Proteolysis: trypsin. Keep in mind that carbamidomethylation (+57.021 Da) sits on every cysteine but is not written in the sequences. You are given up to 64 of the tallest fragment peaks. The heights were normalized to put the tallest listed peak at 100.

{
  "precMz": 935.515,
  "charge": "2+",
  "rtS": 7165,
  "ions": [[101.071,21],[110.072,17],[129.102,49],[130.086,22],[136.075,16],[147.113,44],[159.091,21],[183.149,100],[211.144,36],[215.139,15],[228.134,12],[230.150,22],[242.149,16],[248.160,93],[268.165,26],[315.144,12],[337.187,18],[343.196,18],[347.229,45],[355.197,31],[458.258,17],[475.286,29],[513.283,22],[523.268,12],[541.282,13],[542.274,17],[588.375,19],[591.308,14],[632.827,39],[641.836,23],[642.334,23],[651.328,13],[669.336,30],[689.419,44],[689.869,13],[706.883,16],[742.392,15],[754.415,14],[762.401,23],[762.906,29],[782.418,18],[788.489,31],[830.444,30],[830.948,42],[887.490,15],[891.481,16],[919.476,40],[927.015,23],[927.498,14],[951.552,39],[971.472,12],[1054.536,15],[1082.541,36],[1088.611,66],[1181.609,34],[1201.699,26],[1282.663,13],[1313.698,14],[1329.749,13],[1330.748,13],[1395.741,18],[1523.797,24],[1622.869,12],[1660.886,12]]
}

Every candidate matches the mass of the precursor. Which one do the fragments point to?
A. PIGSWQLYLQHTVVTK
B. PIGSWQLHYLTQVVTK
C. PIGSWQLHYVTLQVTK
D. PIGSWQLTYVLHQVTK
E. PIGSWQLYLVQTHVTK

C

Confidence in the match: confident
Marked peaks:
101.071	imm Q
110.072	imm H
129.102	y(1)-H2O
130.086	y(1)-NH3
136.075	imm Y
147.113	y(1)
159.091	imm W
183.149	a(2)
211.144	b(2)
215.139	TL internal
228.134	QV internal
230.150	y(2)-H2O
242.149	QL internal
248.160	y(2)
268.165	b(3)
315.144	WQ internal
337.187	b(4)-H2O
343.196	TLQ internal
347.229	y(3)
355.197	b(4)
458.258	y(4)-NH3
475.286	y(4)
513.283	a(5)
523.268	b(5)-H2O
541.282	b(5)
542.274	QLHY internal
588.375	y(5)
591.308	b(10)^2
632.827	b(11)-H2O^2
641.836	b(11)^2
642.334	b(11)^2 13C
651.328	b(6)-H2O
669.336	b(6)
689.419	y(6)
762.401	b(13)^2
762.906	b(13)^2 13C
782.418	b(7)
788.489	y(7)
830.444	y(14)^2
830.948	y(14)^2 13C
891.481	a(8)
919.476	b(8)
951.552	y(8)
1082.541	b(9)
1088.611	y(9)
1181.609	b(10)
1201.699	y(10)
1282.663	b(11)
1329.749	y(11)
1330.748	y(11) 13C
1395.741	b(12)
1523.797	b(13)
1622.869	b(14)